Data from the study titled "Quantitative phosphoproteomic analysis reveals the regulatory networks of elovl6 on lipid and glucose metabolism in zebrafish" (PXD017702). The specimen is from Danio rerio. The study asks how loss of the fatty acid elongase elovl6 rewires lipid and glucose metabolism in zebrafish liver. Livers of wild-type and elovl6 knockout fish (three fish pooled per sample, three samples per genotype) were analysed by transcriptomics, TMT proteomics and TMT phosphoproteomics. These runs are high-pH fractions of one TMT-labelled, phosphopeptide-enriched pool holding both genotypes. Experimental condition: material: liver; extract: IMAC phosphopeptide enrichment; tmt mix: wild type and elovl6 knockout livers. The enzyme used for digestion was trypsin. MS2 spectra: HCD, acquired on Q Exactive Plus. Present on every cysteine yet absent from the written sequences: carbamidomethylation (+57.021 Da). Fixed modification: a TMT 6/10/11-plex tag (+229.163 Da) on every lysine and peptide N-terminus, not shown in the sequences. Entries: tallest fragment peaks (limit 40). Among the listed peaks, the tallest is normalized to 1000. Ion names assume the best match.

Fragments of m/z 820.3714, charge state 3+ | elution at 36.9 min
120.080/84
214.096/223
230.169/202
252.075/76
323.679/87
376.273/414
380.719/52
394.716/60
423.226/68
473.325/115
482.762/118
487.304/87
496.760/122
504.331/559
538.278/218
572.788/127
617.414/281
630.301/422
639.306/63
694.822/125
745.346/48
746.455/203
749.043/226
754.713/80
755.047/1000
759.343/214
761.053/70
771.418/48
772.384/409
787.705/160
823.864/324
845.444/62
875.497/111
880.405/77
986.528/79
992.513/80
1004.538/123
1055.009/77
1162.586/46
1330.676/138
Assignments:
376.27,y1
504.33,y2
617.41,y3
746.46,y4
875.50,y5
1004.54,y6
323.68,b3++
394.72,b5++
845.44,b6
423.23,b6++
992.51,b7
496.76,b7++
487.30,y2-NH3
986.53,y6-H2O
538.28,b8-H3PO4++
787.71,precursor-H3PO4+++
120.08,F immonium
230.17,intact tag
Peptide call: RMEAAGFT(+79.97)S(+79.97)DEEEIQK (0.99)
Formula: C92[13C]8H163N23[15N]2O40P2S | Theoretical neutral mass: 2458.0894 Da | Share of listed intensity explained: 42% | Bond coverage: 10 of 15 | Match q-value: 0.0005 | Measured neutral mass: 2458.092 Da